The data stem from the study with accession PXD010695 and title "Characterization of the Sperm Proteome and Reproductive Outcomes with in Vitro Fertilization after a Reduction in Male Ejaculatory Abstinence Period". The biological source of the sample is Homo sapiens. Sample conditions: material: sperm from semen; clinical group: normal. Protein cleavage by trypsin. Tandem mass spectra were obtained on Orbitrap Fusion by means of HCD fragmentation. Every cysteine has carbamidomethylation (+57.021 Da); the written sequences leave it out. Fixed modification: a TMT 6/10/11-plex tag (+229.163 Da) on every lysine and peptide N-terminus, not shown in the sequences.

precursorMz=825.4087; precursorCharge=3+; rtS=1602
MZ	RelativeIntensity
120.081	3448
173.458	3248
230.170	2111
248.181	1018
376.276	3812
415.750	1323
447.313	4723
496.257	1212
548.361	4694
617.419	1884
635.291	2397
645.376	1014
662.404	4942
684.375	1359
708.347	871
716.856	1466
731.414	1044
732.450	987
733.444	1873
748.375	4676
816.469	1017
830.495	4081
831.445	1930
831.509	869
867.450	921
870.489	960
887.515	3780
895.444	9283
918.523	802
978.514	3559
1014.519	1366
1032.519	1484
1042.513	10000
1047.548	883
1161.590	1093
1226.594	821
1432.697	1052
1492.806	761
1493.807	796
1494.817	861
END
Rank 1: EM(ox)ELFFPSSGGCGPANTAK
Reliability: 0.99
PTMs: oxidation on M2
Molecular formula: C102[13C]8H170N24[15N]2O34S2
Precursor mass error: +0.8 ppm
Matched intensity: 83%
Bond coverage: 14 of 18
Protein match: Nucleoside diphosphate kinase homolog 7 (NME7, Q9Y5B8)
Taxon: Homo sapiens
Ion assignments: {"y1": 376.276, "y2": 447.313, "y3": 548.361, "y4": 662.404, "y5": 733.444, "y6": 830.495, "y6^2": 415.750, "y7": 887.515, "y8": 1047.548, "y10": 1161.590, "y13": 1432.697, "y13^2": 716.856, "b3": 635.291, "b4": 748.375, "b5": 895.444, "b6": 1042.513, "b8": 1226.594, "y4-NH3": 645.376, "y7-NH3": 870.489, "y13-NH3^2": 708.347, "b4-CH4SO": 684.375, "b5-CH4SO": 831.445, "b6-CH4SO": 978.514, "a5": 867.450, "a6": 1014.519, "immonium F": 120.081, "cleaved tag": 230.170}